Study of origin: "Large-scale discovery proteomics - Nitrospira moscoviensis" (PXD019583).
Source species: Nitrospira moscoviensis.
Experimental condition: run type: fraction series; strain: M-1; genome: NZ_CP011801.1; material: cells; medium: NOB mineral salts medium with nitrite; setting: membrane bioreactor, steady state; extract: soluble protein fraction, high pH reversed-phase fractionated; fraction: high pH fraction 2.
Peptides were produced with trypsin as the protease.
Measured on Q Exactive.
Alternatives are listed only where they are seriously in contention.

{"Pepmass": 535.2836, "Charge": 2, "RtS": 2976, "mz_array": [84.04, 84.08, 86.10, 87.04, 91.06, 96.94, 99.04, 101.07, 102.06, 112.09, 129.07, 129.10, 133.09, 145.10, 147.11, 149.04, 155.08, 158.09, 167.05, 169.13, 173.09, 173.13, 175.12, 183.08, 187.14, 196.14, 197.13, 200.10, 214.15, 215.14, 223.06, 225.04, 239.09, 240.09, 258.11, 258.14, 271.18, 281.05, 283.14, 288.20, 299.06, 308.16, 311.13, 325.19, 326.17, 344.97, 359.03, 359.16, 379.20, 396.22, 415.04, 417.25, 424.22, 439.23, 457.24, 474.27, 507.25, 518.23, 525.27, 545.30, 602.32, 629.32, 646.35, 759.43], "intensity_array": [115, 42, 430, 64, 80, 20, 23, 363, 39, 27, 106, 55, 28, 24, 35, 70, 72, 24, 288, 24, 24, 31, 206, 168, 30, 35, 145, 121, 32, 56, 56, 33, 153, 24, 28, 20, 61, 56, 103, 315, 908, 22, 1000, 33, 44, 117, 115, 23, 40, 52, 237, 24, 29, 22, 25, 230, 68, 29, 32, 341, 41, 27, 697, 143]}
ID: [Gln->pyro-Glu]-QAQITAGELR 0.99
Mods: cyclisation to pyroglutamate on the N-terminus
Monoisotopic mass: 1068.5564 Da
Precursor mass error: -3.5 ppm
Bond coverage: 8 of 9
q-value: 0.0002
Protein: OmpA-like domain-containing protein (NITMOv2_2507, A0A0K2GD97)
Position in protein: 112-121
Species: Nitrospira moscoviensis
Precursor neutral mass: 1068.553 Da
What each peak is: 175.12 [y1], 288.20 [y2], 417.25 [y3], 474.27 [y4], 545.30 [y5], 646.35 [y6], 759.43 [y7], 183.08 [b2], 311.13 [b3], 424.22 [b4], 525.27 [b5], 158.09 [y1-NH3], 271.18 [y2-NH3], 457.24 [y4-NH3], 629.32 [y6-NH3], 507.25 [b5-H2O], 84.04 [a1], 155.08 [a2], 283.14 [a3], 396.22 [a4], 129.07 [internal AG], 145.10 [internal TA-CO], 173.09 [internal TA], 187.14 [internal IT-CO], 197.13 [internal IT-H2O], 200.10 [internal AQ], 215.14 [internal IT], 258.11 [internal AGE], 359.16 [internal TAGE], 86.10 [Imm-L/I], 101.07 [Imm-Q], 102.06 [Imm-E], 112.09 [Imm-R-NH3]